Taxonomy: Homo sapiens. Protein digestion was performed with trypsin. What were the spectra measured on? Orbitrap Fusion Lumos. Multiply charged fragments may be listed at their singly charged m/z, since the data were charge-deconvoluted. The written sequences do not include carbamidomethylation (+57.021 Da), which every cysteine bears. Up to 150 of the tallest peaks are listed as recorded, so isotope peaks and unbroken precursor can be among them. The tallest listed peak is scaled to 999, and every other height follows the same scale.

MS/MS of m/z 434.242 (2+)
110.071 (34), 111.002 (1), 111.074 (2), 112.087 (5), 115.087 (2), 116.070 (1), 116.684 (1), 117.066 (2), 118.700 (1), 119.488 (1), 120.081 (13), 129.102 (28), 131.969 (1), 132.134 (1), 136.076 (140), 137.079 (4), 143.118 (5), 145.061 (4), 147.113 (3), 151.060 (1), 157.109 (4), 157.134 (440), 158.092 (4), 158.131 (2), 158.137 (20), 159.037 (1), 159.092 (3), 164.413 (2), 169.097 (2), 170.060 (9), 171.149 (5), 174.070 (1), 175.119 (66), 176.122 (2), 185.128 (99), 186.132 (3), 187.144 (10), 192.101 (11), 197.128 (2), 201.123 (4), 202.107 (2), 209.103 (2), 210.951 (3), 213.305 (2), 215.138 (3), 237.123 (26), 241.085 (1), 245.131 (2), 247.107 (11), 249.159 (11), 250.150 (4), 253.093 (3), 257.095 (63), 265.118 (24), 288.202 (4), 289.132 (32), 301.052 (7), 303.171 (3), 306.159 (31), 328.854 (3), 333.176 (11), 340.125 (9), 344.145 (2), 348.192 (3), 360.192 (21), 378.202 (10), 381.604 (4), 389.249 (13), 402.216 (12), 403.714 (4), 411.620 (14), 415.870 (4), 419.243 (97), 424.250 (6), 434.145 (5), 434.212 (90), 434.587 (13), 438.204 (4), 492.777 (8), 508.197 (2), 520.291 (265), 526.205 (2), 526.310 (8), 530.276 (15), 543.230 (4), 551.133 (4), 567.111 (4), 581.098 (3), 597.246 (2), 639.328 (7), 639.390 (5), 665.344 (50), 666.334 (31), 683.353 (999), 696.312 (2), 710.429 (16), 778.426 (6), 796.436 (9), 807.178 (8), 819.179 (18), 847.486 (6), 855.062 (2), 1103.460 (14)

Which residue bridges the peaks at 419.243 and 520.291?
Measured gap 101.048 versus residue mass 101.048: a match to threonine (T).

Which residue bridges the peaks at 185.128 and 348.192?
For a gap of 163.064, the match is tyrosine (Y), with residue mass 163.063.

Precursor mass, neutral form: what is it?
With 1.00728 as the proton mass, (m/z − 1.00728) × 2 = 866.469 Da.

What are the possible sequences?
AIYTIMR [high, 99%]

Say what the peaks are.
112.087 -> R-NH3 immonium, 136.076 -> Y immonium, 137.079 -> Y immonium iso1, 157.109 -> y1-H2O, 157.134 -> a2, 158.092 -> y1-NH3, 158.137 -> a2 iso1, 175.119 -> y1, 176.122 -> y1 iso1, 185.128 -> b2, 186.132 -> b2 iso1, 187.144 -> int TI-CO, 197.128 -> int TI-H2O, 215.138 -> int TI, 237.123 -> int YT-CO, 245.131 -> int IM, 247.107 -> int YT-H2O, 265.118 -> int YT, 289.132 -> y2-NH3, 306.159 -> y2, 333.176 -> y5-H2O²⁺, 348.192 -> b3, 360.192 -> int IYT-H2O, 378.202 -> int IYT, 402.216 -> y3-NH3, 419.243 -> y3, 520.291 -> y4, 665.344 -> y5-H2O, 683.353 -> y5, 778.426 -> y6-H2O, 796.436 -> y6

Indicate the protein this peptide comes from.
Unconventional myosin-Ig (MYO1G, B0I1T2), residues 735 to 741.